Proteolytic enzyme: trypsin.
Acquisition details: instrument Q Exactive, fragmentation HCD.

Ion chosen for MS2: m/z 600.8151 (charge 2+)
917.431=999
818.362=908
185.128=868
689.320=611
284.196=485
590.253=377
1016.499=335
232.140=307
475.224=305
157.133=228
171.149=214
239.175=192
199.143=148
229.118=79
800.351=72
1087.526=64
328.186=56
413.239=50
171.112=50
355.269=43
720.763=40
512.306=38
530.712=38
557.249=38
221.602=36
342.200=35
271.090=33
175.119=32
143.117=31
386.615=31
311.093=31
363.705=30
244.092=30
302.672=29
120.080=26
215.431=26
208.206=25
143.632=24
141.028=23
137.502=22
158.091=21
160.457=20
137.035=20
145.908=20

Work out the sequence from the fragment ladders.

Converting the precursor at m/z 600.8151 (2+) to neutral mass gives 1199.616 Da.

With water plus a proton (19.018) as the starting point, the y ladder from the C-terminus reads:
y1 175.119: +156.101 = R
y2 232.140: +57.021 = G
y4 475.224: +243.084 = perhaps D + Q, or E + N, or G + W (order unknown)
y5 590.253: +115.029 = D
y6 689.320: +99.067 = V
y7 818.362: +129.042 = E
y8 917.431: +99.069 = V
y9 1016.499: +99.068 = V
y10 1087.526: +71.027 = A
Remainder from the last y ion to MH+: 113.10 = L/I

Here is the b series, read from the N-terminus and starting from a proton (1.007):
b2 185.128: +184.121 = perhaps A + L/I (order unknown)
b3 284.196: +99.068 = V
b5 512.306: +228.110 = perhaps D + L/I, or E + V, or M + P (order unknown)

Together the steps give LAVVEVD[243.084 Da]GR, with each open stretch written as its mass. Leu and Ile weigh the same, so both are written L.

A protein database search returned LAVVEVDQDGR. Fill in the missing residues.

243.084: QD, 243.086 by calculation
Total: 1199.615 Da calculated, 1199.616 Da from the precursor.

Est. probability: 99%
Explained peaks: 143.117 = internal AV-CO, 157.133 = a2+, 158.091 = y1-NH3+, 171.112 = internal AV, 171.149 = internal VV-CO, 175.119 = y1+, 185.128 = b2+, 199.143 = internal VV, 229.118 = internal VE, 232.140 = y2+, 244.092 = internal DQ, 284.196 = b3+, 328.186 = internal VVE, 475.224 = y4+, 512.306 = b5+, 590.253 = y5+, 689.320 = y6+, 800.351 = y7-H2O+, 818.362 = y7+, 917.431 = y8+, 1016.499 = y9+, 1087.526 = y10+